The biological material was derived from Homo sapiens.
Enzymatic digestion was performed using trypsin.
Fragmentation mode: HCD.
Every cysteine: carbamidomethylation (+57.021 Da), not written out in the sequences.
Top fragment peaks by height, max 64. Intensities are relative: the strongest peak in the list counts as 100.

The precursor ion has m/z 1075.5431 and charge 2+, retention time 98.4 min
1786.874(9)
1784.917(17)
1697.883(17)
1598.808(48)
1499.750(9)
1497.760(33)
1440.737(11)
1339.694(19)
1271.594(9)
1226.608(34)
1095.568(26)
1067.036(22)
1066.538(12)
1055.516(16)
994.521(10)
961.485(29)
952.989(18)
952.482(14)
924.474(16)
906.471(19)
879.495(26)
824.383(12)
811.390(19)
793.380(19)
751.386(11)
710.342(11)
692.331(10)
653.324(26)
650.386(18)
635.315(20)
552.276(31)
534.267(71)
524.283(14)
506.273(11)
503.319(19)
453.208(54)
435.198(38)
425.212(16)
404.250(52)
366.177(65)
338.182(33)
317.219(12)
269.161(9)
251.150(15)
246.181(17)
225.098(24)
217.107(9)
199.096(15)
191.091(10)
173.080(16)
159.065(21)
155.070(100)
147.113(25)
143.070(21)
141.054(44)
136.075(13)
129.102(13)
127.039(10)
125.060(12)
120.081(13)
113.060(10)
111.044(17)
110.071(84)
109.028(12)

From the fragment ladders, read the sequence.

The precursor ion at m/z 1075.5431 carries charge 2+, so its neutral mass is 2149.072 Da.

We read the y series from the C-terminus, starting from water plus a proton (19.018):
y1 147.113: +128.095 = K
y2 246.181: +99.068 = V
y3 317.219: +71.038 = A
y4 404.250: +87.031 = S
y5 503.319: +99.069 = V
y6 650.386: +147.067 = F
y8 879.495: +229.109 = perhaps Q + T (order unknown)
y9 994.521: +115.026 = D
y10 1095.568: +101.047 = T
y11 1226.608: +131.040 = M
y12 1339.694: +113.086 = L/I
y13 1440.737: +101.043 = T
y14 1497.760: +57.023 = G
y15 1598.808: +101.048 = T
y16 1697.883: +99.075 = V
y17 1784.917: +87.034 = S
Interval from the last y ion to the full peptide (MH+): 365.16 = residues left unassigned

b series, read from the N-terminus, beginning at a proton (1.007):
b ion 366.177: +365.170 = residues left unassigned
b ion 453.208: +87.031 = S
b ion 552.276: +99.068 = V
b ion 653.324: +101.048 = T
b ion 710.342: +57.018 = G
b ion 811.390: +101.048 = T
b ion 924.474: +113.084 = L/I
b ion 1055.516: +131.042 = M
b ion 1271.594: +216.078 = perhaps D + T, or E + S (order unknown)

Together the steps give [gap 365.170]SVTGTLMTD[gap 229.109]FVSAVK, with each open stretch written as its mass. L stands for leucine or isoleucine, which have the same mass.

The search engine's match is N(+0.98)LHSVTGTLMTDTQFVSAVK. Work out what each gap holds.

Gap 365.170 -> N(+0.98)LH (365.170)
Gap 229.109 -> TQ (229.106)
Its calculated mass is 2149.073 Da, and the precursor gives 2149.072.

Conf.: very strong
Labelled peaks: 110.071: imm. H, 120.081: imm. F, 129.102: y1-H2O, 147.113: y1, 225.098: int HS, 246.181: y2, 251.150: int LH, 317.219: y3, 338.182: a3, 366.177: b3, 404.250: y4, 425.212: a4, 435.198: b4-H2O, 453.208: b4, 503.319: y5, 524.283: a5, 534.267: b5-H2O, 552.276: b5, 635.315: b6-H2O, 650.386: y6, 653.324: b6, 692.331: b7-H2O, 710.342: b7, 793.380: b8-H2O, 811.390: b8, 824.383: b15^2, 879.495: y8, 906.471: b9-H2O, 924.474: b9, 952.482: y18-H2O^2, 952.989: y18-H2O^2 M+1, 961.485: y18^2, 994.521: y9, 1055.516: b10, 1066.538: precursor-H2O^2, 1067.036: precursor-NH3^2, 1095.568: y10, 1226.608: y11, 1271.594: b12, 1339.694: y12, 1440.737: y13, 1497.760: y14, 1598.808: y15, 1697.883: y16, 1784.917: y17